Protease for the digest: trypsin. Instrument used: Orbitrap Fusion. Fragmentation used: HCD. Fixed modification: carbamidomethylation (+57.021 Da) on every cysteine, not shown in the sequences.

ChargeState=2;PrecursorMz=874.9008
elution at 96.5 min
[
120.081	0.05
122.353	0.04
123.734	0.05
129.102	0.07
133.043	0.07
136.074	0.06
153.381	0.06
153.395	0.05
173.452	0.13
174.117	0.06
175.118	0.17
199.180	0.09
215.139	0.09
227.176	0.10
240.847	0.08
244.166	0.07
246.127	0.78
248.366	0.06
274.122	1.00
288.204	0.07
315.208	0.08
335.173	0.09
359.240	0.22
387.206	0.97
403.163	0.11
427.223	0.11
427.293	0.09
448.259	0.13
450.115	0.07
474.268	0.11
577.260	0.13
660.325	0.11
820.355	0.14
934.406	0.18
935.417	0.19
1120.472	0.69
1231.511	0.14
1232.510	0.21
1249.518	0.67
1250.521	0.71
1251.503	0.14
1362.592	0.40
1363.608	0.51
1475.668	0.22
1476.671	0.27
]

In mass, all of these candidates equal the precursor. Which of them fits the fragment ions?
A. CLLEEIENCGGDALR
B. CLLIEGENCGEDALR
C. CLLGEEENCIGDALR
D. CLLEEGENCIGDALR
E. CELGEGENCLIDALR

B, namely CLLIEGENCGEDALR. Per candidate, the matched b and y ions number 8 for A, 13 for B, 8 for C, 8 for D and 5 for E.

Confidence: almost certain, 99%
Assignments:
- 133.043: a1+
- 175.118: y1+
- 199.180: int. LL-CO
- 227.176: int. LL
- 246.127: a2+
- 274.122: b2+
- 288.204: y2+
- 359.240: y3+
- 387.206: b3+
- 474.268: y4+
- 660.325: y6+
- 820.355: y7+
- 934.406: y8+
- 935.417: y8+ isotope
- 1120.472: y10+
- 1231.511: y11-H2O+
- 1232.510: y11-H2O+ isotope
- 1249.518: y11+
- 1250.521: y11+ isotope
- 1362.592: y12+
- 1475.668: y13+
- 1476.671: y13+ isotope